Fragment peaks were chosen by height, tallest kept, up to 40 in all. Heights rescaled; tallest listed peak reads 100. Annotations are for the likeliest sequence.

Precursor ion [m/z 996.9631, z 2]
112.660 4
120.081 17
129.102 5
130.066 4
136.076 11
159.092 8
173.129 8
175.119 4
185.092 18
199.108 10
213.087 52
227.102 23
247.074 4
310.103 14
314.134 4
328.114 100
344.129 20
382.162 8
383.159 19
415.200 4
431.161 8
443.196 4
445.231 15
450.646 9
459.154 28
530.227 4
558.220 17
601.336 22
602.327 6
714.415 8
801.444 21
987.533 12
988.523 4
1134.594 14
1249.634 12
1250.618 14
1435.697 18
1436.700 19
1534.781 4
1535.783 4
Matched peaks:
120.081: F immonium
159.092: W immonium
185.092: a2
199.108: int(PE-CO)
213.087: b2
227.102: int(PE)
247.074: int(DM)
310.103: b3-H2O
314.134: int(PES)
328.114: b3
344.129: int(PDM)
431.161: a4
443.196: int(PDMV)
445.231: y4
459.154: b4
530.227: a5
558.220: b5
601.336: y5
714.415: y6
801.444: y7
987.533: y8
1134.594: y9
1249.634: y10
1435.697: y11
1436.700: y11+i
1534.781: y12
1535.783: y12+i
Call: DPDMVWDFWSLRPESL
Probability: 99%
Modified residues: none
Molecular formula: C92H129N21O27S
Mass error: +1.5 ppm
Bonds covered: 11 of 15
Organism: Homo sapiens
Order not shown by the fragments: D1-P2, P13-L16

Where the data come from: This sample is of Homo sapiens origin. Note that fragmentation was by HCD.